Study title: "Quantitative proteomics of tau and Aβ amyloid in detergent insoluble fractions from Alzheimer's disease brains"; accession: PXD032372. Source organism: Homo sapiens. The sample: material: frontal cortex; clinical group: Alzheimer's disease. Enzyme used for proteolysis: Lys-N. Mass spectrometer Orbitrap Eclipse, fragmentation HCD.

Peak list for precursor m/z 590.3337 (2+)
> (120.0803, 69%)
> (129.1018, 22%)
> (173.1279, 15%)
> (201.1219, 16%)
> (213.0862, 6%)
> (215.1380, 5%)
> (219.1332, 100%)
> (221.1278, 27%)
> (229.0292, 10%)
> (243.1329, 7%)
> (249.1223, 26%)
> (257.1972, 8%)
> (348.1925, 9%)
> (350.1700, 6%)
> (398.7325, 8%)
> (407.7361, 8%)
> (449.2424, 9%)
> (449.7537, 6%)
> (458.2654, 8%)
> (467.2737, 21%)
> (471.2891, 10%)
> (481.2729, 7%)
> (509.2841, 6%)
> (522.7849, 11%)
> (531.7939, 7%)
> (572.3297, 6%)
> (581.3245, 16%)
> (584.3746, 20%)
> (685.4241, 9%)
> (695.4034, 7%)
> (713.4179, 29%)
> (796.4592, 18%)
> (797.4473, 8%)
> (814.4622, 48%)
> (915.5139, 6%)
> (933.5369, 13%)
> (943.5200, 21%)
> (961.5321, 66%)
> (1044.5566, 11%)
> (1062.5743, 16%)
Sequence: KKDVLETFTV, near certain
Mods: none
Theoretical neutral mass: 1178.6547 Da
Explained intensity: 83%
Bonds covered: 7 of 9
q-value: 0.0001
From protein: CD9 antigen (CD9, P21926)
Peak assignments:
| m/z | ion |
|---|---|
| 120.0803 | immonium F |
| 201.1219 | y2-18 |
| 215.1380 | internal-LE-28 |
| 219.1332 | y2 |
| 221.1278 | internal-TF-28 |
| 243.1329 | internal-LE |
| 249.1223 | internal-TF |
| 257.1972 | b2 |
| 348.1925 | y3-18 |
| 350.1700 | internal-TFT |
| 398.7325 | b7-18^2 |
| 407.7361 | b7^2 |
| 449.2424 | y4-18 |
| 471.2891 | b4 |
| 481.2729 | b8^2 |
| 522.7849 | b9-18^2 |
| 531.7939 | b9^2 |
| 581.3245 | p-18^2 |
| 584.3746 | b5 |
| 685.4241 | a6 |
| 695.4034 | b6-18 |
| 713.4179 | b6 |
| 796.4592 | b7-18 |
| 814.4622 | b7 |
| 933.5369 | a8 |
| 943.5200 | b8-18 |
| 961.5321 | b8 |
| 1062.5743 | b9 |